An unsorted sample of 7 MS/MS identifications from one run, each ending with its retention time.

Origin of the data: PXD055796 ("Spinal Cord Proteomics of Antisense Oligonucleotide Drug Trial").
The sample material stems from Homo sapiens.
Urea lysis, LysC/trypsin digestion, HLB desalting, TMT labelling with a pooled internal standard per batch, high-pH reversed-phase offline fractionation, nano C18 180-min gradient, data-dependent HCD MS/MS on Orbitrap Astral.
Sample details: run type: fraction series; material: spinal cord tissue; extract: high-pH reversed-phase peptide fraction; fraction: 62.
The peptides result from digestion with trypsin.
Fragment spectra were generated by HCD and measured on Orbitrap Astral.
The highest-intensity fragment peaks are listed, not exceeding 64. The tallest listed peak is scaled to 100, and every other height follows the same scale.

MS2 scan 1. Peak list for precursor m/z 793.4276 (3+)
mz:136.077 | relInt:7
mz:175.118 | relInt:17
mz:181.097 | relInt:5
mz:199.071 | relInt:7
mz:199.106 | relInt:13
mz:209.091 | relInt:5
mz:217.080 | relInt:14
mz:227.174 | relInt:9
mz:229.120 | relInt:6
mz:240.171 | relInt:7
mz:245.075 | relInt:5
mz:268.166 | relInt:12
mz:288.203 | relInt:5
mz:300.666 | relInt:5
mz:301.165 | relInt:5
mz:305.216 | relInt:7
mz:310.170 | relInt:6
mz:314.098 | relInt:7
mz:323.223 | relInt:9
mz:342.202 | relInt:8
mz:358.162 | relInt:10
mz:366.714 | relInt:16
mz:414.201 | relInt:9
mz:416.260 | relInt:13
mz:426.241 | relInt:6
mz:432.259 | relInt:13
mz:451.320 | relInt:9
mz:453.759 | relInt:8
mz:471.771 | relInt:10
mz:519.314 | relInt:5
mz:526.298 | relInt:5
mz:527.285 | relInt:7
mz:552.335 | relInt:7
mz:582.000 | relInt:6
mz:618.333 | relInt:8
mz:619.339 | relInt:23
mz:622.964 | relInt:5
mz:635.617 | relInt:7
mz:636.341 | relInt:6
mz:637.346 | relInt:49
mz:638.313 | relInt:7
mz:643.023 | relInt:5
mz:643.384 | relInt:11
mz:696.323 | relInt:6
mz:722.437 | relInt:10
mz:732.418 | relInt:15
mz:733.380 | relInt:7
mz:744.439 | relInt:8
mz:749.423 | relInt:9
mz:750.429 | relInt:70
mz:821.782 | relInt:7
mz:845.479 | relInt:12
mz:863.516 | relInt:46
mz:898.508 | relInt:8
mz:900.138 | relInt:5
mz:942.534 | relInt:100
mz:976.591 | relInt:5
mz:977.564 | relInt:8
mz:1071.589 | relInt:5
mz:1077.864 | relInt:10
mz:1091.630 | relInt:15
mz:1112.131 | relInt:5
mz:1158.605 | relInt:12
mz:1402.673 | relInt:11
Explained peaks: 175.118 (y1 +R), 288.203 (y2 +I), 416.260 (y3 +Q), 643.384 (y5 +NI), 744.439 (y6 +T), 845.479 (y7 +T), 942.534 (y8 +P), 471.771 (y8^2), 1071.589 (y9 +E), 1158.605 (y10 +S), 1402.673 (y12 +DE), 637.346 (b4), 750.429 (b5 +I), 863.516 (b6 +L), 976.591 (b7 +I), 1091.630 (b8 +D), 527.285 (y9-H2O^2), 619.339 (b4-H2O), 732.418 (b5-H2O), 722.437 (a5), 181.097 (int. PT-H2O), 199.071 (int. ES-H2O), 199.106 (int. PT), 217.080 (int. ES), 227.174 (int. IL), 229.120 (int. ID), 245.075 (int. DE), 342.202 (int. LID), 358.162 (int. IDE), 305.216 (whole tag)
Leading candidate: [+304.2071]-ASSSILIDESEPTTNIQIR 0.99
Elution time: 9.1 minutes

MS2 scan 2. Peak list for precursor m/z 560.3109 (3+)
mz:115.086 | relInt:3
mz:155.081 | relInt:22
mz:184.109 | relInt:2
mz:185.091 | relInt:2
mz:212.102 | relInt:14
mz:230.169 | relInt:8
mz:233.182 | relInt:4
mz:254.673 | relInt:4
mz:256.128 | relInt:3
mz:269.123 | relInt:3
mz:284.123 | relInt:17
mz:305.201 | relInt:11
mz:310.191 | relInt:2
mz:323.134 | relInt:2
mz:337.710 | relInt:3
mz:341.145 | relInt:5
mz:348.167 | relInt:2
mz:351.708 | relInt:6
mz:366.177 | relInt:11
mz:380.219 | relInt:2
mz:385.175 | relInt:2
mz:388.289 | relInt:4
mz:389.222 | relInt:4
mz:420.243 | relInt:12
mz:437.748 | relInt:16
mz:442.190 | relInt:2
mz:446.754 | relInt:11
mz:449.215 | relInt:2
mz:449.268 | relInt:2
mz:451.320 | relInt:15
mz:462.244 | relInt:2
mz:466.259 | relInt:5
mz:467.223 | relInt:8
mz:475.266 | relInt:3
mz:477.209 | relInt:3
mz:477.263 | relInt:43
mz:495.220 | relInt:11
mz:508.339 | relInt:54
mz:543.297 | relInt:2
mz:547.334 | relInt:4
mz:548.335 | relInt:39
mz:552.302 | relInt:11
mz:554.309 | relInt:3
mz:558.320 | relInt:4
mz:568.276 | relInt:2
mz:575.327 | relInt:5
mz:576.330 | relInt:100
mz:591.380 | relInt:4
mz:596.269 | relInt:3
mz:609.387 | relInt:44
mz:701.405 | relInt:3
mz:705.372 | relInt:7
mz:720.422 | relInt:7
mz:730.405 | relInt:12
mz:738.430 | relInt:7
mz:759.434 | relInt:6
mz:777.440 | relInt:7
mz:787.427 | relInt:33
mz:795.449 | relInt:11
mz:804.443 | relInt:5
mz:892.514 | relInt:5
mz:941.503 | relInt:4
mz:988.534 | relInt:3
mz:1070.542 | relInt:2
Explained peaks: 451.320 (y1 +K[+304.2071]), 508.339 (y2 +G), 254.673 (y2^2), 609.387 (y3 +T), 305.201 (y3^2), 738.430 (y4 +E), 795.449 (y5 +G), 892.514 (y6 +P), 446.754 (y6^2), 475.266 (y7^2 +G), 552.302 (y9^2 +PG), 420.243 (b1 +[+304.2071]-D), 477.263 (b2 +G), 576.330 (b3 +V), 730.405 (b5 +PG), 787.427 (b6 +G), 941.503 (b8 +PG), 1070.542 (b9 +E), 591.380 (y3-H2O), 720.422 (y4-H2O), 777.440 (y5-H2O), 389.222 (y5-H2O^2), 437.748 (y6-H2O^2), 466.259 (y7-H2O^2), 988.534 (y8-H2O), 543.297 (y9-H2O^2), 558.320 (b3-H2O), 449.268 (a2), 548.335 (a3), 759.434 (a6), 554.309 (parent-H2O^3), 155.081 (int. PG), 212.102 (int. PGG), 269.123 (int. GGPG), 284.123 (int. PGE), 341.145 (int. GPGE), 366.177 (int. PGGPG), 442.190 (int. PGETG), 495.220 (int. PGGPGE)
Leading candidate: [+304.2071]-DGVPGGPGETGK[+304.2071] 0.99
Elution time: 2.7 minutes

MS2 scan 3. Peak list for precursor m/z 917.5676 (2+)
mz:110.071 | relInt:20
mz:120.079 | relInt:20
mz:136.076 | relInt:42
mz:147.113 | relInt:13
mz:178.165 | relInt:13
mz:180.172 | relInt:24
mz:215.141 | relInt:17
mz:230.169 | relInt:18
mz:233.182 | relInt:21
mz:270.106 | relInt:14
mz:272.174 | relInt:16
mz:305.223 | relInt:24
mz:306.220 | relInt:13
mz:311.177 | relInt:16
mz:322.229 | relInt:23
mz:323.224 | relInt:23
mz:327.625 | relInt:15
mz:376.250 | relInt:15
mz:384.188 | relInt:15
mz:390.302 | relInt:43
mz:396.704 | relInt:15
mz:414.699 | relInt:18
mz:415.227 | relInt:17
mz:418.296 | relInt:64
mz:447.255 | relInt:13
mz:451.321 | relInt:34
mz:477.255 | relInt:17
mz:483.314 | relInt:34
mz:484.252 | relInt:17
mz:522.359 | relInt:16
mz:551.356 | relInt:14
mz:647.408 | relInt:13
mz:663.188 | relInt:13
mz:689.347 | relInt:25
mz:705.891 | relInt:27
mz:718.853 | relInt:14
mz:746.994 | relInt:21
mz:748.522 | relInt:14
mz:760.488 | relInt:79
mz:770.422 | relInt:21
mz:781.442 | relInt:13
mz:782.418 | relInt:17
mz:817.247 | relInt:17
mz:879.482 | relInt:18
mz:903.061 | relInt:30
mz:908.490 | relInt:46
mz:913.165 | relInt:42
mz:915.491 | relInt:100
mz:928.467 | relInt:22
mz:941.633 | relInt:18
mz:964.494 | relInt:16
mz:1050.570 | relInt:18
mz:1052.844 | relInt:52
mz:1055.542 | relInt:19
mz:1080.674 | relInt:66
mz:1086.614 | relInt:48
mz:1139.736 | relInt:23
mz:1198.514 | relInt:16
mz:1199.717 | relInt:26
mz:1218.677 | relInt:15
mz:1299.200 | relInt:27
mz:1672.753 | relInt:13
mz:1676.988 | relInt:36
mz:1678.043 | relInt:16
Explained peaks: 451.321 (y1 +K[+304.2071]), 522.359 (y2 +A), 748.522 (y4 +LL), 418.296 (b1 +[+304.2071]-L), 647.408 (b3 +TQ), 760.488 (b4 +L), 1086.614 (b6 +YY), 1199.717 (b7 +L), 390.302 (a1), 136.076 (Imm-Y)
Leading candidate: [+304.2071]-LTQLYYLLAK[+304.2071] 0.99
Elution time: 15.0 minutes

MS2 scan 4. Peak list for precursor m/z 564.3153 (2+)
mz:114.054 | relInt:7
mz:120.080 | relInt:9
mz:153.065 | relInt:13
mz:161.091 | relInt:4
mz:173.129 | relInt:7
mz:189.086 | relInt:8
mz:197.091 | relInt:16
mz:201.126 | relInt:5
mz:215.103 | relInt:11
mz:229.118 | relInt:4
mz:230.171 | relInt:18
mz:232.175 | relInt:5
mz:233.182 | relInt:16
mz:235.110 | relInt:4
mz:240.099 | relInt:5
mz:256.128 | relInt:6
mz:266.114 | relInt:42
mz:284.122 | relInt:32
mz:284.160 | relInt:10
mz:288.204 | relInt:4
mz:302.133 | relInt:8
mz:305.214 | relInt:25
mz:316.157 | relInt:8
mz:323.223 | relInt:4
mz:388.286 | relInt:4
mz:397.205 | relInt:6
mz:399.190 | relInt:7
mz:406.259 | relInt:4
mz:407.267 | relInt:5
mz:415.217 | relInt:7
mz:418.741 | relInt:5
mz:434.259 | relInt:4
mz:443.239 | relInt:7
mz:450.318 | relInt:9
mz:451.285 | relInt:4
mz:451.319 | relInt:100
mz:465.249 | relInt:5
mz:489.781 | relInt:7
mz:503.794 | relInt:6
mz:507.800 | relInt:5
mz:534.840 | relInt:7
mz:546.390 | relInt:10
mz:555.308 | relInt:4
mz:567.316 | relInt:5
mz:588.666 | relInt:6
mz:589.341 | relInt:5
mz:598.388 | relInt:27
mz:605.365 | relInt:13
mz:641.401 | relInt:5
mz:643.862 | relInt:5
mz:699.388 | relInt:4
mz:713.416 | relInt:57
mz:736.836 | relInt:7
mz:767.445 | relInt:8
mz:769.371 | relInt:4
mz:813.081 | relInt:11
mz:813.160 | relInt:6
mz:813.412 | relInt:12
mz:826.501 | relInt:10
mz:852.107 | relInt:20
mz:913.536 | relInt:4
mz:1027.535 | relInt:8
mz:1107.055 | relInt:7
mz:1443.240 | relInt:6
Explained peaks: 451.319 (y1 +K[+304.2071]), 598.388 (y2 +F), 713.416 (y3 +D), 826.501 (y4 +L), 913.536 (y5 +S), 507.800 (y6^2 +T), 114.054 (b1 +[+42.0106]-A), 215.103 (b2 +T), 302.133 (b3 +S), 415.217 (b4 +L), 197.091 (b2-H2O), 284.122 (b3-H2O), 397.205 (b4-H2O), 555.308 (parent-H2O^2), 161.091 (int. TS-CO), 189.086 (int. TS), 229.118 (int. LD), 120.080 (Imm-F), 305.214 (whole tag)
Leading candidate: [+42.0106]-ATSLDFK[+304.2071] 0.99
Elution time: 8.0 minutes

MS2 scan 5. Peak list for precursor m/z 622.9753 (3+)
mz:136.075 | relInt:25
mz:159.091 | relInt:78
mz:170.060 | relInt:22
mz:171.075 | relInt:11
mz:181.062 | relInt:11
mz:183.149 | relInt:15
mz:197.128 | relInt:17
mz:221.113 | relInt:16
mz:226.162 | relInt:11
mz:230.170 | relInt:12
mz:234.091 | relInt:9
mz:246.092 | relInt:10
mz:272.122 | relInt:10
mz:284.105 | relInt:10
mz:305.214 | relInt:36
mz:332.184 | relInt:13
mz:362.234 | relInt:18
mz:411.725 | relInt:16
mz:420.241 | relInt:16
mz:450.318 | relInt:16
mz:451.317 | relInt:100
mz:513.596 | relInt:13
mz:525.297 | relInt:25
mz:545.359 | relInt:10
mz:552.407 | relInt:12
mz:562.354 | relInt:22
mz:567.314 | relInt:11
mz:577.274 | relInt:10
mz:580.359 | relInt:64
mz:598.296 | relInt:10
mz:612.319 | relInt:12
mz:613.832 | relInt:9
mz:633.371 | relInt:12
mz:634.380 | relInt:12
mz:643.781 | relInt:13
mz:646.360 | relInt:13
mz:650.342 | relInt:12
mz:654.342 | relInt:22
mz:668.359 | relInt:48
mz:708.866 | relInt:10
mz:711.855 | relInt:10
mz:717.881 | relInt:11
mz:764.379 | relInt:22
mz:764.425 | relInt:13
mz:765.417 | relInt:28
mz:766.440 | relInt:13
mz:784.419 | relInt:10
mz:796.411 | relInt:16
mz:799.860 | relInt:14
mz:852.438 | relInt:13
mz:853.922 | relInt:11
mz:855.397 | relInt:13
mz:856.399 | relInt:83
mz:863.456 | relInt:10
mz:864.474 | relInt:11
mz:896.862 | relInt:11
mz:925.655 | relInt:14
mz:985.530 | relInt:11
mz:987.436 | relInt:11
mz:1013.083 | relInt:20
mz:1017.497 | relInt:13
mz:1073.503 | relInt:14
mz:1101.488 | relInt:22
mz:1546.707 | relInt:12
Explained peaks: 451.317 (y1 +K[+304.2071]), 226.162 (y1^2), 580.359 (y2 +E), 766.440 (y3 +W), 362.234 (b1 +[+304.2071]-G), 525.297 (b2 +Y), 654.342 (b3 +E), 856.399 (b5 +SD), 987.436 (b6 +M), 1101.488 (b7 +N), 562.354 (y2-H2O), 863.456 (y4-NH3), 598.296 (y7-H2O^2), 246.092 (int. MN), 136.075 (Imm-Y), 159.091 (Imm-W), 305.214 (whole tag)
Leading candidate: [+304.2071]-GYESDMNWEK[+304.2071] 0.99
Elution time: 6.0 minutes

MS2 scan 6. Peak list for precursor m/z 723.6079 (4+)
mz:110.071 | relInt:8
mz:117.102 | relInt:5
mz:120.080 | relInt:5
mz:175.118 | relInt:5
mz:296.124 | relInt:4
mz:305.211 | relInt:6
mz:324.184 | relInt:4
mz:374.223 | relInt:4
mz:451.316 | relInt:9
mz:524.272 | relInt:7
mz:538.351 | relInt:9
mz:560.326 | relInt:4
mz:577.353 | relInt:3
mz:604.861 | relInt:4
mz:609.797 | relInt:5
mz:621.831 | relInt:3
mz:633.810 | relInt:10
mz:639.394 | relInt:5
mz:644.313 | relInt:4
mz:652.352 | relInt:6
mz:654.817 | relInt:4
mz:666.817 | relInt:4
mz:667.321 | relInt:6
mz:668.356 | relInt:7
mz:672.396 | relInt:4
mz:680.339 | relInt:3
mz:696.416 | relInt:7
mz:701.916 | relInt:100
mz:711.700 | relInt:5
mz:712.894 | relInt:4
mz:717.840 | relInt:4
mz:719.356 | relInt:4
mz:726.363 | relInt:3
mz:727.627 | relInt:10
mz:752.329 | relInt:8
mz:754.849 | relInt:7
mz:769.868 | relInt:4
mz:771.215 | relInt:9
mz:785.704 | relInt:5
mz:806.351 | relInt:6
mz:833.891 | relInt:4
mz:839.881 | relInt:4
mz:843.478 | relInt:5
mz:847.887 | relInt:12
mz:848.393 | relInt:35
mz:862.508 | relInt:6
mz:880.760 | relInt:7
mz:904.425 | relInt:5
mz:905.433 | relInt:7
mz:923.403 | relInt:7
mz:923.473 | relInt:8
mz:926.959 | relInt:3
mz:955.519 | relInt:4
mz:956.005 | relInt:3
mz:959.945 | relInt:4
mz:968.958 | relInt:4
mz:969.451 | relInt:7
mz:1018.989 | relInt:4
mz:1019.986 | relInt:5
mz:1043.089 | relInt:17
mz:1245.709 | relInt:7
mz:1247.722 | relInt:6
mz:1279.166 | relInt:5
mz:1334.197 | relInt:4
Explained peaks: 451.316 (y1 +K[+304.2071]), 538.351 (y2 +S), 639.394 (y3 +T), 696.416 (y4 +G), 955.519 (y6 +VC[+57.0215]), 524.272 (b6^2), 726.363 (b9^2 +MSW), 847.887 (b11^2 +NE), 904.425 (b12^2 +I), 968.958 (b13^2 +E), 717.840 (b9-NH3^2), 959.945 (b13-H2O^2), 719.356 (parent-NH3^4), 305.211 (whole tag), 969.451 (b13^2 M+1)
Leading candidate: [+304.2071]-INRDDEMSWNEIEVC[+57.0215]GTSK[+304.2071] 0.99
Elution time: 8.1 minutes

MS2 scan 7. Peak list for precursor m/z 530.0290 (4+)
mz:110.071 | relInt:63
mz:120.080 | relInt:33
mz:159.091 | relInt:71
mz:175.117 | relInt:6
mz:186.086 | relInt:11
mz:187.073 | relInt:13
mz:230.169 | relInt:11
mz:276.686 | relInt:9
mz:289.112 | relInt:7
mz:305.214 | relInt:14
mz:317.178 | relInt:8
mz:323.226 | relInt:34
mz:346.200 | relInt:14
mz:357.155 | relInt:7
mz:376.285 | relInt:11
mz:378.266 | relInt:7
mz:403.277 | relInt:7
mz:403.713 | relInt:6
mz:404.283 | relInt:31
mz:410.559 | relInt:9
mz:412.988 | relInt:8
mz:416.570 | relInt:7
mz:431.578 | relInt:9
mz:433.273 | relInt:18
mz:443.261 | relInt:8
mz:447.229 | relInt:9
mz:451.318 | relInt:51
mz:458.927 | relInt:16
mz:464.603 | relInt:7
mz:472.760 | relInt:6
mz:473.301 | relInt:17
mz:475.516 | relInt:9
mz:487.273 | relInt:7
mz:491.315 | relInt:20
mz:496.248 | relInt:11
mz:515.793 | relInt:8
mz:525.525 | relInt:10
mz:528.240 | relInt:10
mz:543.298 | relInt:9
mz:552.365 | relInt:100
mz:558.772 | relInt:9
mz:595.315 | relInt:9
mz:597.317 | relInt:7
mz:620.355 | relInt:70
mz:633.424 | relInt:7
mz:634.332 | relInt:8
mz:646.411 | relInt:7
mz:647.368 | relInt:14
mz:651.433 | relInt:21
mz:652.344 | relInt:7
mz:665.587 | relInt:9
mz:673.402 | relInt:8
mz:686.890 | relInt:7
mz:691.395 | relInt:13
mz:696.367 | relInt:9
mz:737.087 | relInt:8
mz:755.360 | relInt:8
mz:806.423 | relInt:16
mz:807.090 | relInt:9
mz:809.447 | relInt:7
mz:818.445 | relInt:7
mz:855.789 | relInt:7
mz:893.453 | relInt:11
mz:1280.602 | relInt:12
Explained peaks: 451.318 (y1 +K[+304.2071]), 552.365 (y2 +T), 276.686 (y2^2), 651.433 (y3 +V), 404.283 (b1 +[+304.2071]-V), 491.315 (b2 +S), 620.355 (b3 +E), 691.395 (b4 +A), 806.423 (b5 +D), 893.453 (b6 +S), 1280.602 (b10), 633.424 (y3-H2O), 473.301 (b2-H2O), 376.285 (a1), 525.525 (parent-H2O^4), 186.086 (int. NA), 187.073 (int. AD), 289.112 (int. SSN), 159.091 (Imm-W), 305.214 (whole tag)
Leading candidate: [+304.2071]-VSEADSSNADWVTK[+304.2071] 0.99
Elution time: 6.1 minutes